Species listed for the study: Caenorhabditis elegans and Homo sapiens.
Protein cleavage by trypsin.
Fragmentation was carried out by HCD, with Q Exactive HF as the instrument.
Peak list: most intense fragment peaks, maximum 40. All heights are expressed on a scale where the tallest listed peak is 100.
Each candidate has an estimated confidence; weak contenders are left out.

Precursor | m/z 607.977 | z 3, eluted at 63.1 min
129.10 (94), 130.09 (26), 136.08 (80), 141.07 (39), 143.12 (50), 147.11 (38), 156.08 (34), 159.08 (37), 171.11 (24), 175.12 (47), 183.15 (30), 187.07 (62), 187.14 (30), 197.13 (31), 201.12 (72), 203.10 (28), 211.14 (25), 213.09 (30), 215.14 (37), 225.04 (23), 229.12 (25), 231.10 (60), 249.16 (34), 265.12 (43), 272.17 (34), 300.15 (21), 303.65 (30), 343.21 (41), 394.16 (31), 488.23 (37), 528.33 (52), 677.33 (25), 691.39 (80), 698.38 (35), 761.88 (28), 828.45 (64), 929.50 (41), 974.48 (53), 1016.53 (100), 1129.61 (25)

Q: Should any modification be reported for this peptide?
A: Yes, as follows: carbamidomethylation on K12.

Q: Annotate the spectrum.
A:
175.12,y1 +R
272.17,y2 +P
343.21,y3 +A
528.33,y4 +K[+57.0215]
691.39,y5 +Y
828.45,y6 +H
929.50,y7 +T
1016.53,y8 +S
1129.61,y9 +L
761.88,y12^2 +TEY
187.07,b2 +AD
300.15,b3 +L
159.08,a2
187.14,internal-LT-CO
197.13,internal-LT-H2O
201.12,internal-LS
203.10,internal-TE-CO
213.09,internal-TE-H2O
215.14,internal-LT
229.12,internal-DL
231.10,internal-TE
394.16,internal-TEY
136.08,imm. Y

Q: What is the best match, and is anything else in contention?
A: ADLTEYLSTHYK[+57.0215]APR
Assignment confidence: probable, 90%

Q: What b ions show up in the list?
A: b2 and b3.